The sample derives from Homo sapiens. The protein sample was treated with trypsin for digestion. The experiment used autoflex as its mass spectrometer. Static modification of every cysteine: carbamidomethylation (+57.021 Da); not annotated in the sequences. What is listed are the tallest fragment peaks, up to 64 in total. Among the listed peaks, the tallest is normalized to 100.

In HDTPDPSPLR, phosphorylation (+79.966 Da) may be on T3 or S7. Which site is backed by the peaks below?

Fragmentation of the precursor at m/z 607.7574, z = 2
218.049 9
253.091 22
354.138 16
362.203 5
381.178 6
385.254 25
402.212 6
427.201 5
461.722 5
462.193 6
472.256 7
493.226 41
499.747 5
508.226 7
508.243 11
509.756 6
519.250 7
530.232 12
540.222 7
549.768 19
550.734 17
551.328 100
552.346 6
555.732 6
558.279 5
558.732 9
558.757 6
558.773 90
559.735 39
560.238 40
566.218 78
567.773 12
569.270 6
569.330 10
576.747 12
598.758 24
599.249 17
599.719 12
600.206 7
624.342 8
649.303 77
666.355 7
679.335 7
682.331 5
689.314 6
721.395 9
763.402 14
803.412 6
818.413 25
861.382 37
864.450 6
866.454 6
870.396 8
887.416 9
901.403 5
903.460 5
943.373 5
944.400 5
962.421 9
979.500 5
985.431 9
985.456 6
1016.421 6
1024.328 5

The ion evidence from b5 at 566.218, y5 at 649.303 and y7 at 861.382 matches a modified S7 and not a modification on T3. Modified at S7: HDTPDPS[Phospho]PLR.

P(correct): 0.99
Interpreted peaks: 253.091: b2, 354.138: b3, 385.254: y3, 551.328: y5-98, 558.773: parent-98^2, 566.218: b5, 598.758: parent-18^2, 599.249: parent-17^2, 649.303: y5, 666.355: y6-98, 763.402: y7-98, 861.382: y7, 864.450: y8-98, 962.421: y8